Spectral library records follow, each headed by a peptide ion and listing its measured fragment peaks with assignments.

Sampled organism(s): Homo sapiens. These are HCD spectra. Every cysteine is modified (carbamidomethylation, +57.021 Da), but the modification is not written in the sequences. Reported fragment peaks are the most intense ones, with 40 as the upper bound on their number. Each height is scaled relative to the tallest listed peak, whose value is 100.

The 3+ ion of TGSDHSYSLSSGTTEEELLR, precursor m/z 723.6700
175.119 37 y1
203.102 10 int. TT
288.203 16 y2
455.991 10
460.712 10
477.754 17
509.215 11 b10-H2O++
515.265 11 y9-H2O++
530.328 46 y4
549.775 11
558.783 10 y10-H2O++
581.817 64
593.803 11
639.332 13
659.376 100 y5
711.666 26
717.669 11 precursor-H2O+++
717.995 19 precursor-NH3+++
748.290 25 b7
770.405 11 y6-H2O
788.416 97 y6
817.313 26 b8-H2O
835.325 50 b8
877.487 24
889.464 93 y7
920.416 10 a9
930.398 36 b9-H2O
948.405 42 b9
990.516 36 y8
1017.433 12 b10-H2O
1029.527 11 y9-H2O
1035.438 25 b10
1047.534 55 y9
1086.456 9
1116.558 27 y10-H2O
1134.562 34 y10
1135.122 10
1162.633 27
1204.584 12 y11-NH3
1305.649 11
Confidence in the match: near certain, 99%

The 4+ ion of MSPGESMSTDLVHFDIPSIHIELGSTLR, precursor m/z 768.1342
110.072 2 imm H
146.064 2
191.085 5 a2
219.080 5 b2
284.125 3
513.294 2 y9++
533.306 2 y5
577.762 2
612.331 2 y16+++
646.389 2 y6
655.315 2
661.877 3 y12++
693.007 2
709.117 1
709.365 3
709.613 2
713.615 69 y26++++
713.865 100 y26++++ isotope
714.115 75 y26++++ 2nd isotope
718.422 3 y13++
735.373 3 y27++++
735.622 7 y27++++ isotope
735.876 6 y27++++ 2nd isotope
736.365 3
763.631 2 precursor-H2O++++
763.879 3 precursor-NH3++++
764.133 3 precursor-NH3++++ isotope
775.434 4 y7
784.087 3 y21+++
827.770 1 y22+++
828.102 3 y22+++ isotope
849.470 2 y15++
856.778 5 y23+++
888.514 3 y8
899.800 2 y24+++
900.126 3
917.998 2 y16++
918.517 2
918.810 4 y25+++
951.156 13 y26+++
Confidence in the match: near certain, 99%

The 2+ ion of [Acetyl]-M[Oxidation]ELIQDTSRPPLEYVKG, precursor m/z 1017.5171
126.055 7
129.102 22
136.076 19 imm Y
187.108 14 y2-NH3
190.053 72 b1
204.134 60 y2
215.139 8 int. EL-CO
243.134 7 int. EL
255.098 33 b2-CH4SO
303.203 20 y3
319.096 100 b2
340.187 11 int. PLE
368.181 34 b3-CH4SO
404.185 19 a3
432.179 62 b3
437.239 11 int. PPLE
466.266 13 y4
481.266 9 b4-CH4SO
545.262 8 b4
595.309 6 y5
600.303 7 int. PPLEY
617.402 8
902.498 27 y8
985.514 16 precursor-CH4SO++
1024.504 10
1068.532 17 b9-CH4SO
1132.531 11 b9
1137.590 6
1145.632 10 y10
1187.565 6
1246.680 22 y11
1286.639 6
1361.704 28 y12
1472.744 10 y13-NH3
1489.764 52 y13
1504.763 13 b13-CH4SO
1568.764 8 b13
1602.849 22 y14
1667.827 6 b14-CH4SO
1738.899 8
Confidence in the match: near certain, 99%

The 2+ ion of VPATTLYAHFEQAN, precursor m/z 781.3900
133.062 65 y1
141.103 53 int. PA-CO
169.098 80 int. PA
169.135 72 a2
187.072 35 y2-NH3
197.130 100 b2
204.099 58 y2
252.135 18 int. PAT-H2O
268.167 51 b3
270.146 67 int. PAT
313.027 18
314.148 41 y3-H2O
353.184 20
369.217 18 b4
371.195 19 int. PATT
452.254 17 b5-H2O
484.279 21 int. PATTL
613.278 35
615.814 35 b11++
621.304 42
630.315 69
630.808 37
647.344 18 int. PATTLY
656.822 34
665.840 39
679.844 73 b12++
723.345 53 y13-NH3++
731.857 48 y13++
745.331 69 y6
816.371 64 y7
847.379 22
979.436 55 y8
1075.485 38 y9-NH3
1092.525 50 y9
1131.561 31
1162.566 51
1193.578 36 y10
1230.632 20 b11
1294.614 37 y11
1365.638 60 y12
Confidence in the match: near certain, 99%

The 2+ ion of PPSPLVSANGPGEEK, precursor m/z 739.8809
129.103 21 y1-H2O
133.061 19
147.113 16 y1
175.120 11
195.114 15 b2
211.145 18 int. PL
216.098 16
231.241 10
234.109 12
258.110 10
258.145 21 y2-H2O
276.155 21 y2
282.146 60 b3
295.013 14
304.590 11
305.992 24
345.149 11
361.173 12
365.106 50
394.174 18
404.939 15
559.271 16 y5
591.352 52 b6
599.308 49 y12++
616.294 28 y6
691.351 47 y14++
708.864 15
730.337 14 y7
730.878 19 precursor-H2O++
731.374 64 precursor-NH3++
770.841 15
801.372 23 y8
863.459 16 b9
888.408 81 y9
897.479 46
987.483 27 y10
1025.578 16
1089.543 18
1197.617 100 y12
1382.735 18
Confidence in the match: near certain, 99%

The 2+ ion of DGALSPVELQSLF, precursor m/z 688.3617
120.081 31 imm F
166.087 62 y1
173.056 22 b2
173.129 26 int. LS-CO
201.124 43 int. LS
216.098 10 a3
242.150 12 int. LQ
244.093 100 b3
279.171 23 y2
313.115 15
315.041 13
326.172 15 int. PVE
329.183 18 a4
331.125 12
357.177 39 b4
366.203 9 y3
416.215 9 a5
426.199 21 b5-H2O
439.256 12 int. PVEL
444.210 50 b5
494.262 10 y4
540.273 13
567.315 26 int. PVELQ
607.346 10 y5
636.337 16
640.330 10 b7
654.347 22 int. PVELQS
723.368 12
741.379 10 a8
749.421 11
767.432 10
769.373 20 b8
836.453 13
854.464 11 a9
882.458 16 b9
932.511 25 y8
1010.517 12 b10
1019.543 11 y9
1079.540 31 b11-H2O
1097.549 23 b11
Confidence in the match: near certain, 99%